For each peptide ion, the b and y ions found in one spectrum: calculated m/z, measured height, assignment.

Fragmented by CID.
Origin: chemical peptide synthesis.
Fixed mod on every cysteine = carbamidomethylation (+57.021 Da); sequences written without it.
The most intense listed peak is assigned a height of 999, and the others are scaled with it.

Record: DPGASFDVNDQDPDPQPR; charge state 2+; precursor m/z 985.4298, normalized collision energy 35
	341.146;30 "b4"
	428.178;40 "b5"
	497.283;999 "y4"
	575.246;100 "b6"
	612.310;20 "y5"
	690.273;100 "b7"
	709.363;739 "y6"
	771.845;40 "y13++"
	789.341;310 "b8"
	815.361;40 "y14++"
	824.390;210 "y7"
	850.879;20 "y15++"
	879.390;90 "y16++"
	903.384;100 "b9"
	927.916;100 "y17++"
	952.448;110 "y8"
	1018.411;120 "b10"
	1067.475;170 "y9"
	1146.470;200 "b11"
	1181.518;470 "y10"
	1261.497;609 "b12"
	1280.587;200 "y11"
	1358.550;40 "b13"
	1395.614;240 "y12"
	1473.576;390 "b14"
	1542.682;110 "y13"
	1629.714;160 "y14"
	1698.688;100 "b16"
	1700.751;10 "y15"
	1757.773;10 "y16"

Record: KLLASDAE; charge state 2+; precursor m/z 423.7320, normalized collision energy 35
	148.060;428 "y1"
	219.098;187 "y2"
	242.186;99 "b2"
	314.687;22 "b6++"
	334.124;176 "y3"
	350.205;154 "b7++"
	355.270;428 "b3"
	492.194;362 "y5"
	513.340;263 "b5"
	605.278;110 "y6"
	628.366;198 "b6"
	699.404;999 "b7"

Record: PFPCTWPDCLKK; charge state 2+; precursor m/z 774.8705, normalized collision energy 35
	245.128;10 "b2"
	548.323;50 "y4"
	604.284;20 "y9++"
	652.810;999 "y10++"
	726.344;60 "y11++"
	760.402;120 "y6"
	789.339;20 "b6"
	946.482;40 "y7"
	1001.419;30 "b8"
	1047.529;50 "y8"
	1304.613;110 "y10"
	1402.628;10 "b11"

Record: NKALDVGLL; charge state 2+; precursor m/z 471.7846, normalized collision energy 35
	243.145;90 "b2"
	245.186;90 "y2"
	302.207;160 "y3"
	314.182;60 "b3"
	349.695;30 "b7++"
	401.276;320 "y4"
	406.237;569 "b8++"
	414.763;40 "y8++"
	427.266;999 "b4"
	516.303;899 "y5"
	542.293;330 "b5"
	629.387;60 "y6"
	641.362;260 "b6"
	698.383;240 "b7"
	700.424;220 "y7"
	811.467;410 "b8"
	828.519;10 "y8"